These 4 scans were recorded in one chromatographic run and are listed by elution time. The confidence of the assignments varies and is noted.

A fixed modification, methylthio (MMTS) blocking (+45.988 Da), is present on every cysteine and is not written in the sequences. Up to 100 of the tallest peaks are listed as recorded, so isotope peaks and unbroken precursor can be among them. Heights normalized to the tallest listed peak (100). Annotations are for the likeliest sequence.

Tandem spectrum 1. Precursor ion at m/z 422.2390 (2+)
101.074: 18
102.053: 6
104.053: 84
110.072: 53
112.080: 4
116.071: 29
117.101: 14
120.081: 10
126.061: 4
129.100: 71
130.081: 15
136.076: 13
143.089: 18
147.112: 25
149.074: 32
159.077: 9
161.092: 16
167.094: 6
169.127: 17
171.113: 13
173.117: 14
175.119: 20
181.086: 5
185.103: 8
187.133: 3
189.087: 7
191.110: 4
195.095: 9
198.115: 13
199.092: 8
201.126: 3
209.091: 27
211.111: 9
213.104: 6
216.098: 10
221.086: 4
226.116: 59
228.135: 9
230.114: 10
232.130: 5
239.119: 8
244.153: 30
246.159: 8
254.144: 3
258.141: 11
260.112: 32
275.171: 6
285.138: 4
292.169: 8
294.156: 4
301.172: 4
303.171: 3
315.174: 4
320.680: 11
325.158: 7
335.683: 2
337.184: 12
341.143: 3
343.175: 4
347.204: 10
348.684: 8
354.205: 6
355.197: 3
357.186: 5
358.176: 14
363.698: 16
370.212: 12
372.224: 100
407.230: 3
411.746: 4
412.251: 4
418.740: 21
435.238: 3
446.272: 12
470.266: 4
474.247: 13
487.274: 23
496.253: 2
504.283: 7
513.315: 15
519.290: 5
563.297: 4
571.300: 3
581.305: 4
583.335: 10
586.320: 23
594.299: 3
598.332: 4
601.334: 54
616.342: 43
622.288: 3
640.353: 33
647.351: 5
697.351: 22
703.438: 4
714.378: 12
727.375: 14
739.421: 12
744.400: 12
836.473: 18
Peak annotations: [(175.119, "y1"), (211.111, "b2-17"), (228.135, "b2"), (244.153, "y4^2"), (246.159, "y2"), (357.186, "y3-17"), (363.698, "y6-18^2"), (470.266, "b4"), (598.332, "y5-18"), (616.342, "y5"), (727.375, "y6-17"), (744.400, "y6")]
Matches:
1. VQELQAR (90%)
Modified residues: none
Calculated mass: 842.4610 Da
Matched intensity: 12%
Bond coverage: 6 of 6

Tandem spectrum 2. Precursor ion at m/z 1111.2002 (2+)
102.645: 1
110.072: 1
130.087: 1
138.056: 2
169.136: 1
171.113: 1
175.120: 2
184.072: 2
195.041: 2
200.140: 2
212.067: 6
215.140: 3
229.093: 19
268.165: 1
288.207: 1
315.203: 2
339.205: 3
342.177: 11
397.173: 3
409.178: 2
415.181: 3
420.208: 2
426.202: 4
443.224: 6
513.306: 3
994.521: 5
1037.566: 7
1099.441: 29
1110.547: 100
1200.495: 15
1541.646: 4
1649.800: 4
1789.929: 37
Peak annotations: nothing assigned
Matches: no reliable match

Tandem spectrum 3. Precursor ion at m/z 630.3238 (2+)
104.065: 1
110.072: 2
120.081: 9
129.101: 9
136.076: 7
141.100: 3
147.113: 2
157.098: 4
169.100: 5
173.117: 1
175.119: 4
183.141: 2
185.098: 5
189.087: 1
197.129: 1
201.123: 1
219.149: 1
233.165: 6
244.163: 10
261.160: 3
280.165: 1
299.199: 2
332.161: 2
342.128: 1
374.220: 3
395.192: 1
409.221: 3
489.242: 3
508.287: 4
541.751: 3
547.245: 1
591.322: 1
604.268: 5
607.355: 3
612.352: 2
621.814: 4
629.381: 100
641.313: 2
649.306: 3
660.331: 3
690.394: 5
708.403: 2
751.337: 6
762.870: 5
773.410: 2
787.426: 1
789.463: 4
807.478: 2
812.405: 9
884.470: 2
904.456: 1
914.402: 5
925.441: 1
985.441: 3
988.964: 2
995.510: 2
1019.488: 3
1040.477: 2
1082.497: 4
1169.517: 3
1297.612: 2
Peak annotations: nothing assigned
Matches: no peptide assigned

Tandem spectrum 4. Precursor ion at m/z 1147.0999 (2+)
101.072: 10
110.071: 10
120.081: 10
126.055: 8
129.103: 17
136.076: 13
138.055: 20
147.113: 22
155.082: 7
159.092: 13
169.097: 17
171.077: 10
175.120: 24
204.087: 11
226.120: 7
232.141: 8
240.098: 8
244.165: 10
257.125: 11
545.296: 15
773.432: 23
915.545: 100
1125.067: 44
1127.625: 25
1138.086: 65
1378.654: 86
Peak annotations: [(136.076, "imm. Y"), (171.077, "b2-18"), (175.120, "y1"), (232.141, "y2"), (773.432, "y14^2"), (915.545, "y9"), (1127.625, "y11"), (1138.086, "prec-18^2"), (1378.654, "b12")]
Matches:
1. STTVTEEYRVPDGMVGLIIGR (90%)
Modified residues: none
Calculated mass: 2292.1784 Da
Matched intensity: 60%
Bond coverage: 5 of 20

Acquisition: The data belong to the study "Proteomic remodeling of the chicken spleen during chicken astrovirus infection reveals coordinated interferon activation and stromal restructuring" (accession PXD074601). Sample from Gallus gallus. Conditions of this sample: strain: specific-pathogen-free White Leghorn; material: spleen; time: 4 days post-infection. The protease here was trypsin. Run on Q Exactive.